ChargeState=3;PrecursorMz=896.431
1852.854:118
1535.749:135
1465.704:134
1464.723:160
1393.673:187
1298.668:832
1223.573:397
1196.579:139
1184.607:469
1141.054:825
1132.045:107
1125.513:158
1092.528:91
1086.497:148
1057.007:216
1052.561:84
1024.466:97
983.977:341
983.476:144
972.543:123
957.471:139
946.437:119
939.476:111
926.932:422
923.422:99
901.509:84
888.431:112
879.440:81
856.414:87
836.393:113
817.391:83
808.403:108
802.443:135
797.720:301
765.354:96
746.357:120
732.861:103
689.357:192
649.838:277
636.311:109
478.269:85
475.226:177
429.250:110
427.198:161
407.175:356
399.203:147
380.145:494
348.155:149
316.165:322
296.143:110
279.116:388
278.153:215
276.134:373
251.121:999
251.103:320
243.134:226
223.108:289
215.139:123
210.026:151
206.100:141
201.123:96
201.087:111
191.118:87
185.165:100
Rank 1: MFQPAFLGMEAAGIHETTYNSIMK
Conf.: 0.99
Modifications: none
Calculated mass: 2686.2594 Da
Bond coverage: 12 of 23
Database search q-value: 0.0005
Measured neutral mass: 2686.271 Da
Peptide ends: one end was not made by the enzyme
Order not fixed by the main ion series: M1-F2, G8-E10, G13-E16, T17-N20, S21-I22, M23-K24
Interpreted peaks: 201.087 is EA internal, 201.123 is SI internal, 251.121 is a2, 276.134 is FQ internal, 278.153 is y2, 279.116 is b2, 316.165 is PAF internal, 407.175 is b3, 429.250 is PAFL internal, 478.269 is y4, 732.861 is y13^2, 926.932 is y17^2, 957.471 is y8, 983.476 is y18^2, 1057.007 is y19^2, 1092.528 is y20^2, 1132.045 is y21-H2O^2, 1141.054 is y21^2, 1393.673 is y12, 1535.749 is y14, 1852.854 is y17

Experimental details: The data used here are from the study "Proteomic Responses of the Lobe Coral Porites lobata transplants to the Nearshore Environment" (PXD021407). Species: Porites lobata. Enzyme: trypsin. Instrument: Q Exactive; fragmentation: HCD.